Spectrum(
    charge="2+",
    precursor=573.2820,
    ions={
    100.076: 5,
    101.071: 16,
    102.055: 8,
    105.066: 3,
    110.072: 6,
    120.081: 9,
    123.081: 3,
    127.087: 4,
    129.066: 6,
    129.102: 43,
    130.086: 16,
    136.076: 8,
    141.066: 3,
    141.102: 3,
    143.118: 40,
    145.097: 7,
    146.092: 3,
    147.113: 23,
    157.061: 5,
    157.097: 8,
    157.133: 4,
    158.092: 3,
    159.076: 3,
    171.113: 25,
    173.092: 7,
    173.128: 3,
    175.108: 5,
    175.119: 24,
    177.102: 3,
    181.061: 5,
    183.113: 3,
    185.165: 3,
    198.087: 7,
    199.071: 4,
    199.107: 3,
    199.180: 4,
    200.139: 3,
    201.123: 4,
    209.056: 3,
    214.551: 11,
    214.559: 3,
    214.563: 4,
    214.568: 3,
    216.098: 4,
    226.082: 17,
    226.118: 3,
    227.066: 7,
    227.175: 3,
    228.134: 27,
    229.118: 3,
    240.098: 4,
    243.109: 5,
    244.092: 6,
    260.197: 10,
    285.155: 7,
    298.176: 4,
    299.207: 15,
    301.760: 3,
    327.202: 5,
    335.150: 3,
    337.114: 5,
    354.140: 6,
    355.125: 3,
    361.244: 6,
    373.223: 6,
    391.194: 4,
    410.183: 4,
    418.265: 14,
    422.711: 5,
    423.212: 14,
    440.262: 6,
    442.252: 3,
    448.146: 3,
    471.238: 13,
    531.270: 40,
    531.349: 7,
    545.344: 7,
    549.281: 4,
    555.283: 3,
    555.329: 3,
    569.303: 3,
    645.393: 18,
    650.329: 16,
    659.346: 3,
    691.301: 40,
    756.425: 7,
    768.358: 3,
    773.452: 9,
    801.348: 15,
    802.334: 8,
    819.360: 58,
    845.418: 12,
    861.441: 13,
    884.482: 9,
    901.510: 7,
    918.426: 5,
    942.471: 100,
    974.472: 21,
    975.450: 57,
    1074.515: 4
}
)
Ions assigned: 175.119 is y1; 335.150 is y2; 531.270 is y4; 691.301 is y5; 819.360 is y6; 410.183 is y6^2; 918.426 is y7; 975.450 is y8; 1074.515 is y9; 171.113 is b2; 228.134 is b3; 327.202 is b4; 158.092 is y1-17; 802.334 is y6-17; 143.118 is a2; 200.139 is a3; 299.207 is a4; 285.155 is internal GVQ; 101.071 is immonium Q
Call: AVGVQC(cam)PVC(cam)R [confident, 99%]
Modifications: carbamidomethylation on C6 and carbamidomethylation on C9
Calculated monoisotopic mass: 1144.5481 Da
Precursor mass error: +1.1 ppm
Backbone bonds with an ion: 8 of 9
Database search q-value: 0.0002
From protein: E3 ubiquitin-protein ligase RNF25 (RNF25, Q96BH1)
Protein positions: 193-202
Taxon: Homo sapiens
Precursor neutral mass: 1144.549 Da
Residues the ladder does not order: P7-V8

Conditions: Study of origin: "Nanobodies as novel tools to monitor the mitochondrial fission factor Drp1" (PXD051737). Sampled organism(s): Homo sapiens. Conditions of this sample: strain: U2OS; material: cell lysate pull-down (bound fraction); extract: nanotrap immunoprecipitation. The sample was digested using trypsin. MS instrument: Q Exactive HF. The peak lists were processed by MaxQuant, which moves fragments of known charge to their 1+ m/z.